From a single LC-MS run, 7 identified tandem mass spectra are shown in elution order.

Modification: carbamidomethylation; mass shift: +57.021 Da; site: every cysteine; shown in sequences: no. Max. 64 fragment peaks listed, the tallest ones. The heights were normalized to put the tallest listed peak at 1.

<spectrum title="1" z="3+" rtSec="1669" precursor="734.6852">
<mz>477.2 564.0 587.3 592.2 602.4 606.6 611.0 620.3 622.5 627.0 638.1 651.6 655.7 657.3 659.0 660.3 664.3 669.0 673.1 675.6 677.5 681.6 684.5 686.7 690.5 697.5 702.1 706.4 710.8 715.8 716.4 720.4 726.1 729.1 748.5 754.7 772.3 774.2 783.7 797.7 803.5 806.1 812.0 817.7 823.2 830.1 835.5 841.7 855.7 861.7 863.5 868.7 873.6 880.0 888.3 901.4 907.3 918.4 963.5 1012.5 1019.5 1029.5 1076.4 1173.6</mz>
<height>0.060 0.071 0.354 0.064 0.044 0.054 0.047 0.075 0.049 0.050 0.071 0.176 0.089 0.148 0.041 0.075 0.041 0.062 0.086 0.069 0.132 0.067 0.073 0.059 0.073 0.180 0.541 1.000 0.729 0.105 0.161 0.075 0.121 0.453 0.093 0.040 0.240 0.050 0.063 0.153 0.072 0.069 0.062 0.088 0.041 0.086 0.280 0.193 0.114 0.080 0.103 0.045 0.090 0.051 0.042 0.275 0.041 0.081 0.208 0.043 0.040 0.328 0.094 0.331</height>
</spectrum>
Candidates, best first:
- RGEAQDDEKPIQKDDSNTR - 99%
Fragment ions: y4 = 477.2; b10++ = 564.0; y10++ = 587.3; y5 = 592.2; b11++ = 620.3; y11++ = 651.6; b6 = 657.3; b12++ = 684.5; y12++ = 715.8; prec-H2O+++ = 729.1; b13++ = 748.5; b7 = 772.3; b14++ = 806.1; y7 = 835.5; b15++ = 863.5; b8 = 901.4; y8 = 963.5; b9-NH3 = 1012.5; b9 = 1029.5; y9 = 1076.4; y10 = 1173.6

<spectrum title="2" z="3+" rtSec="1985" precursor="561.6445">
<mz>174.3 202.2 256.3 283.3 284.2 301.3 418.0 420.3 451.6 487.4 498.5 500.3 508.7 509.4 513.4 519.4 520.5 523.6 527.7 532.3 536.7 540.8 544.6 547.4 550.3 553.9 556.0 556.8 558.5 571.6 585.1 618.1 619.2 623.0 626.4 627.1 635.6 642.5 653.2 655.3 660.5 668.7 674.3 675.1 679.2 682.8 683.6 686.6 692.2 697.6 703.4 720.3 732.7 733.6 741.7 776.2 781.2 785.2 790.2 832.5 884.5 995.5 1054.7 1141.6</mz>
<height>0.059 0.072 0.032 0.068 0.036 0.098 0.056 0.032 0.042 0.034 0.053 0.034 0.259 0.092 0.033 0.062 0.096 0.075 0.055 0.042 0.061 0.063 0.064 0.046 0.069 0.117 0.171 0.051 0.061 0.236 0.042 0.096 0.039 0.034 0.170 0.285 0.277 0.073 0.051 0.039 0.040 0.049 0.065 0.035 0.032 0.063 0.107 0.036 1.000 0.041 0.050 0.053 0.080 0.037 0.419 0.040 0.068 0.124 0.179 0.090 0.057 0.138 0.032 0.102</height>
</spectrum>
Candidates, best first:
- NSVLQSGLSHKEKQK - 99%
Fragment ions: a2 = 174.3; b3-H2O = 283.3; b3 = 301.3; y4 = 532.3; prec-H2O+++ = 556.0; y10++ = 571.6; y11-H2O++ = 626.4; y11++ = 635.6; y5-H2O = 642.5; y5 = 660.5; b7 = 686.6; y12++ = 692.2; y13++ = 741.7; y14++ = 785.2; y7 = 884.5; y9 = 1054.7; y10 = 1141.6

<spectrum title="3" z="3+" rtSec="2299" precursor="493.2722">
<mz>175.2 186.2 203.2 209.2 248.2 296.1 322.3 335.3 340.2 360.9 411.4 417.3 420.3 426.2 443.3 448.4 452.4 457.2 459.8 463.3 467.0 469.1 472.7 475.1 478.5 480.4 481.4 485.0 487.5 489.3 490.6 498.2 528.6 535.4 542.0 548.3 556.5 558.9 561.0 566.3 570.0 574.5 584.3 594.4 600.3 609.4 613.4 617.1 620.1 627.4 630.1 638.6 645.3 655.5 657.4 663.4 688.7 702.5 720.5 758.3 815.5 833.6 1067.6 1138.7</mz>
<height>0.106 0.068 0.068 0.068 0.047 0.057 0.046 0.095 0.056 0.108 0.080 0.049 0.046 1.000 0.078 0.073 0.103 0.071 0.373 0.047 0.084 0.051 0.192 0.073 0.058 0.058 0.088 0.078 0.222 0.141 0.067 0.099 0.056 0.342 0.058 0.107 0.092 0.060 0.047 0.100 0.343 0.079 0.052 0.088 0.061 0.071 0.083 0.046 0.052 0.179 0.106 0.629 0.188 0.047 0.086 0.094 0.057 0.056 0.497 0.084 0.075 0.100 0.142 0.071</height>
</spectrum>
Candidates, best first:
- TTHASFIGKSISTK - 99%
Fragment ions: a2 = 175.2; b2 = 203.2; y2 = 248.2; y3 = 335.3; b3 = 340.2; y7++ = 360.9; b4 = 411.4; y8++ = 417.3; y12+++ = 426.2; y4 = 448.4; y13+++ = 459.8; b9-H2O++ = 463.3; b9++ = 472.7; prec-H2O+++ = 487.5; b5 = 498.2; y5 = 535.4; y11++ = 570.0; b6-H2O = 627.4; y12++ = 638.6; b6 = 645.3; b13-H2O++ = 657.4; y6 = 663.4; y7-H2O = 702.5; y7 = 720.5; b7 = 758.3; b8 = 815.5; y8 = 833.6; y10 = 1067.6; y11 = 1138.7

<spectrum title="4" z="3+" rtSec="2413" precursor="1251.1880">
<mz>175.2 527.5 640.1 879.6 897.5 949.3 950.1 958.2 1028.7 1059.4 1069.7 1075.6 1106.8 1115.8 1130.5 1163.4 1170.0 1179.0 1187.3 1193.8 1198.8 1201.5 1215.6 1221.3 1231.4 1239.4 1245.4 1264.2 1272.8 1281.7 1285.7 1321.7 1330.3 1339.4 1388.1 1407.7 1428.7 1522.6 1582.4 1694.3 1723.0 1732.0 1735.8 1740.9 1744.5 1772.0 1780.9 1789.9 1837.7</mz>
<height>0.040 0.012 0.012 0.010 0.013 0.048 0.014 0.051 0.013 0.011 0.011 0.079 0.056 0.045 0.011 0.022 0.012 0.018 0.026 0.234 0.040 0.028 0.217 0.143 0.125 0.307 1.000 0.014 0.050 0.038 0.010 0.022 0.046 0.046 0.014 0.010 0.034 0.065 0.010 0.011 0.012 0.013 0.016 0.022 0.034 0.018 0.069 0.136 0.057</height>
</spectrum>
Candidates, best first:
- SRLVCNTEDDCGDLSDEAECENERPPPCRDR - 90%
Fragment ions: y1 = 175.2; y15++ = 958.2; b9 = 1075.6; y18++ = 1115.8; y20++ = 1201.5; prec-H2O+++ = 1245.4; y21-H2O++ = 1272.8; y21++ = 1281.7; y22-H2O++ = 1330.3; y22++ = 1339.4; b13 = 1522.6; b16 = 1837.7

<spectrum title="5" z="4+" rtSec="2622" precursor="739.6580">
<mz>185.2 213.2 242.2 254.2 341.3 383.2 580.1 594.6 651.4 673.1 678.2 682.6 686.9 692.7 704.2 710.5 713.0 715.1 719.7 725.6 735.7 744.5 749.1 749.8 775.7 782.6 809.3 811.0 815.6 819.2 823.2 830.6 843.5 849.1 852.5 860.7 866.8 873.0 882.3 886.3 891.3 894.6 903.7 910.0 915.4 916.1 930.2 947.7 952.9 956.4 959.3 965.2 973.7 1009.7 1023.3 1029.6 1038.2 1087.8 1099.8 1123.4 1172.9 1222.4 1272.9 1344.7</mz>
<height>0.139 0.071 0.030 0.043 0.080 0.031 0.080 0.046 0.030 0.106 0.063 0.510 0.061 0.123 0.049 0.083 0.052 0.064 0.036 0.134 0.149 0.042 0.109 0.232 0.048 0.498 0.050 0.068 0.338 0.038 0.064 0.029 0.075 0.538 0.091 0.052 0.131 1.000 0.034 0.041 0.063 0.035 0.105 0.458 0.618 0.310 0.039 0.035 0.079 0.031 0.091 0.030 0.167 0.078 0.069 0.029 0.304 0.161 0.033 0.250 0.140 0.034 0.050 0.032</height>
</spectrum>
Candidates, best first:
- VLQATVVAVGTGSKGKDGETRPVSVSVGEK - 99%
Fragment ions: a2 = 185.2; b2 = 213.2; b3 = 341.3; y11++ = 580.1; y13++ = 673.1; y21+++ = 692.7; y22+++ = 725.6; b16++ = 749.1; b8 = 782.6; y25+++ = 815.6; y16++ = 823.2; y26+++ = 849.1; y27-H2O+++ or y27-NH3+++ = 866.8; y27+++ = 873.0; y28+++ = 915.4; y19++ = 959.3; y20++ = 1009.7; y21++ = 1038.2; y22++ = 1087.8; y23++ = 1123.4; y24++ = 1172.9; y25++ = 1222.4; y26++ = 1272.9; y13 = 1344.7

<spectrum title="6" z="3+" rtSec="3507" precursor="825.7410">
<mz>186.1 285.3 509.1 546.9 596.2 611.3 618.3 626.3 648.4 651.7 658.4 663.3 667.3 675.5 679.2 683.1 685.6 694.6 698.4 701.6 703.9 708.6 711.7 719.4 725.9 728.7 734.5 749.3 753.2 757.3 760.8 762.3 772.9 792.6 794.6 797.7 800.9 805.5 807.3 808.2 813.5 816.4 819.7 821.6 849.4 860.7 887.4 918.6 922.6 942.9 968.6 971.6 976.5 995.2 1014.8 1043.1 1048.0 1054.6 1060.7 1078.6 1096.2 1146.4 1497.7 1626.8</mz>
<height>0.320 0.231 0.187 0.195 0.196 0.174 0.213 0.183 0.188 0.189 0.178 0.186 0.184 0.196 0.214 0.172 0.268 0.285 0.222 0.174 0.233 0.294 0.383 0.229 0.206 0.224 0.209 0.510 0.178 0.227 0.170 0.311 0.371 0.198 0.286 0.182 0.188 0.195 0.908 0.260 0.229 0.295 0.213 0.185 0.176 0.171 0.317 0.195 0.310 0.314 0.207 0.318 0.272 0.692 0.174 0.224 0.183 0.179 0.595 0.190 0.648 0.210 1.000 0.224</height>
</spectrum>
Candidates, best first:
- ANVAMSQFEPSEYVKYELLEK - 90%
Fragment ions: b2 = 186.1; b3 = 285.3; y12++ = 749.3; y6 = 794.6; b8 = 849.4; y14++ = 887.4; y7 = 922.6; y16++ = 995.2; y17++ = 1060.7; y18++ = 1096.2; y12 = 1497.7; y13 = 1626.8

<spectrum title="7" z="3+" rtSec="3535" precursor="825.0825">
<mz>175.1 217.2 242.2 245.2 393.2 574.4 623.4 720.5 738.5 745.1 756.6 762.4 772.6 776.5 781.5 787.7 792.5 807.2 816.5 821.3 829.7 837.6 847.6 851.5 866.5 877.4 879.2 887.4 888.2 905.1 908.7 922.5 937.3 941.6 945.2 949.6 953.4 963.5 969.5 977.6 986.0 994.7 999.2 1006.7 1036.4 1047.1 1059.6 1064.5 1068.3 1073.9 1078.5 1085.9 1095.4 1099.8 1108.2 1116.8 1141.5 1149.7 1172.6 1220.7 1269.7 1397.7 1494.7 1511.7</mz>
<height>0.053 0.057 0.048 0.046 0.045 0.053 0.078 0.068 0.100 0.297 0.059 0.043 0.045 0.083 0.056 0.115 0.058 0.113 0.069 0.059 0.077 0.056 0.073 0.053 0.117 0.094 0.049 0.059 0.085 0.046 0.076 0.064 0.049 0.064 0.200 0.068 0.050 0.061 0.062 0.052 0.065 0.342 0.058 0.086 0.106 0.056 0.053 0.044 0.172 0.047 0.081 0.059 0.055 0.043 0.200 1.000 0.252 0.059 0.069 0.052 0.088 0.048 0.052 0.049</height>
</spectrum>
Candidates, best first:
- IKPFVDDFNQKFQQDMVAFR - 99%
Fragment ions: y1 = 175.1; b2 = 242.2; y3 = 393.2; y5 = 623.4; y6-H2O = 720.5; y6 = 738.5; y18+++ = 745.1; y12++ = 756.6; y19+++ = 787.7; y7 = 866.5; y15++ = 945.2; y8-NH3 = 977.6; y8 or y16++ = 994.7; y17++ = 1068.3; y18++ = 1116.8; y9 = 1141.5; y10 = 1269.7; y11 = 1397.7; y12 = 1511.7

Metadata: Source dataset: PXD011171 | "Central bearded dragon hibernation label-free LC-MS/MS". Sample from Pogona vitticeps. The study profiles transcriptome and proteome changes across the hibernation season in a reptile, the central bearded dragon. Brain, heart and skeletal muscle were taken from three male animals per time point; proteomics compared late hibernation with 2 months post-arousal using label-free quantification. Proteolysis was carried out with trypsin. Instrument: Orbitrap Fusion Lumos. Fragments were measured at unit resolution, so match them within 0.5 m/z.